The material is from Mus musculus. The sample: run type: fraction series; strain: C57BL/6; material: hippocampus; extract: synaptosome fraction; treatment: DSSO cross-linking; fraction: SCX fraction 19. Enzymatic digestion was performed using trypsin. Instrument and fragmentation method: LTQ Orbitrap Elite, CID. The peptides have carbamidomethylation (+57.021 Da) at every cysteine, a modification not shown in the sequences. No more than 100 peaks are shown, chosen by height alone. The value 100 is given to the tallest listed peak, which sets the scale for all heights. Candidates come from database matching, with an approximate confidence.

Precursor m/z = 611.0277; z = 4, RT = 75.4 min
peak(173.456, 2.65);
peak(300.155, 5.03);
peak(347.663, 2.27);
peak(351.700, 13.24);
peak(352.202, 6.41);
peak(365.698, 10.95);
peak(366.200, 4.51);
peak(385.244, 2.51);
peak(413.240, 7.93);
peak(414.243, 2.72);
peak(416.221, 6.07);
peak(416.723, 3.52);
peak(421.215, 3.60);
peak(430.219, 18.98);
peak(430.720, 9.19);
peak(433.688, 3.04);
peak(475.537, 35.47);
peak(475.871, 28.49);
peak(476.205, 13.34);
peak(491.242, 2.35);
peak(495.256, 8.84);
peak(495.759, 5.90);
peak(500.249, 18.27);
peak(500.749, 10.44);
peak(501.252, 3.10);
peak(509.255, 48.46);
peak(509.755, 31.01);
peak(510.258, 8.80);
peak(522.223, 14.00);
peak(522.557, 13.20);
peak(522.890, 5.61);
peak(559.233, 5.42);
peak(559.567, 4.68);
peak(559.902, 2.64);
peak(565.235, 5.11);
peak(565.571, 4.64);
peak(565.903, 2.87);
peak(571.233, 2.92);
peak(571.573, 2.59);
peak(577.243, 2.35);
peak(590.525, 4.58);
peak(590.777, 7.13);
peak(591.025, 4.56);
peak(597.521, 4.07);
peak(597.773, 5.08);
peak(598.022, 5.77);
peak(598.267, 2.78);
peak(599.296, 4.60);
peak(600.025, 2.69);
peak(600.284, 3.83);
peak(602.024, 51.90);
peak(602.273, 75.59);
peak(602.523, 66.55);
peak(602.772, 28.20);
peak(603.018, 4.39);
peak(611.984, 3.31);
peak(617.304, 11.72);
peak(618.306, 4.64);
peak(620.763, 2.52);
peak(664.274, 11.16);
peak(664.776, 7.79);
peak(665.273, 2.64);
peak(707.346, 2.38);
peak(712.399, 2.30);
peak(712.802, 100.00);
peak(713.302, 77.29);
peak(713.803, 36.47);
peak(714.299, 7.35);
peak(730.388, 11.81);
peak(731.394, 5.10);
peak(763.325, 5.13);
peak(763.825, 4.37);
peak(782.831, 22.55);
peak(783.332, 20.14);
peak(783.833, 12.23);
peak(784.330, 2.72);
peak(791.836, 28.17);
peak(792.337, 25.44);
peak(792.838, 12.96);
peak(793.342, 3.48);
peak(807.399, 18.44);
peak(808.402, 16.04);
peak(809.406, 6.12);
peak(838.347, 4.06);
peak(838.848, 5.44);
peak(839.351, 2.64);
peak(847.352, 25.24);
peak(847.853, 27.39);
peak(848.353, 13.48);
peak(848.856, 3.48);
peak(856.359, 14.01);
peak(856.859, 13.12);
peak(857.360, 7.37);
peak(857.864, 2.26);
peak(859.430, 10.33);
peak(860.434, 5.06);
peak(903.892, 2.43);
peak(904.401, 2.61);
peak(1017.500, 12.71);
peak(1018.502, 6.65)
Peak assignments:
- y5 2+, 347.66
- y7 2+ +GD, 433.69
- y10 2+ +ASE, 577.24
- y11 2+ +S, 620.76
- y12 2+ +S, 664.27
- y13 2+ +P, 712.80
- y13 3+, 475.54
- y14 2+ +T, 763.33
- y15 2+ +G, 791.84
- y16 2+ +E, 856.36
- b4, 617.30
- b5 +L, 730.39
- b5 2+, 365.70
- b6 +E, 859.43
- b6 2+, 430.22
- b8 +GT, 1017.50
- b8 2+, 509.26
- y15-H2O 2+, 782.83
- y16-H2O 2+, 847.35
- y17-H2O 2+, 903.89
- b4-H2O, 599.30
- b4-NH3, 600.28
- b6-H2O 2+, 421.22
- b8-H2O 2+, 500.25
- internal LEG, 300.16
- internal LLEG, 413.24
- internal PSSASE, 559.23
- b5 2+ 13C, 366.20
- internal LLEG 13C, 414.24
- b6 2+ 13C, 430.72
- y13 3+ 13C, 475.87
- y13 3+ 13C2, 476.21
- b8-H2O 2+ 13C, 500.75
- b8-H2O 2+ 13C2, 501.25
- b8 2+ 13C, 509.76
- b8 2+ 13C2, 510.26
- b4 13C, 618.31
- y12 2+ 13C, 664.78
- y12 2+ 13C2, 665.27
- y13 2+ 13C, 713.30
- y13 2+ 13C2, 713.80
- y13 2+ 13C3, 714.30
- b5 13C, 731.39
- y14 2+ 13C, 763.83
- y15-H2O 2+ 13C, 783.33
- y15-H2O 2+ 13C2, 783.83
- y15-H2O 2+ 13C3, 784.33
- y15 2+ 13C, 792.34
- y15 2+ 13C2, 792.84
- y15 2+ 13C3, 793.34
- y16-H2O 2+ 13C, 847.85
- y16-H2O 2+ 13C2, 848.35
- y16-H2O 2+ 13C3, 848.86
- y16 2+ 13C, 856.86
- y16 2+ 13C2, 857.36
- y16 2+ 13C3, 857.86
- b6 13C, 860.43
- y17-H2O 2+ 13C, 904.40
- b8 13C, 1018.50
Sequence: ERW(diox)LLEGTPSSASEGDEDM(ox)RK [good]
PTMs: dioxidation on W3 and oxidation on M19
Elemental formula: C99H157N29O41S
Mass error: +0.2 ppm
Matched intensity: 66%
Bond coverage: 10 of 20
Source protein: Paralemmin-1 (Palm, Q9Z0P4)
Protein positions: 52-72
Protein's organism: Mus musculus
Order taken from the database: E1-L4, A12-E14, G15-D16, E17-K21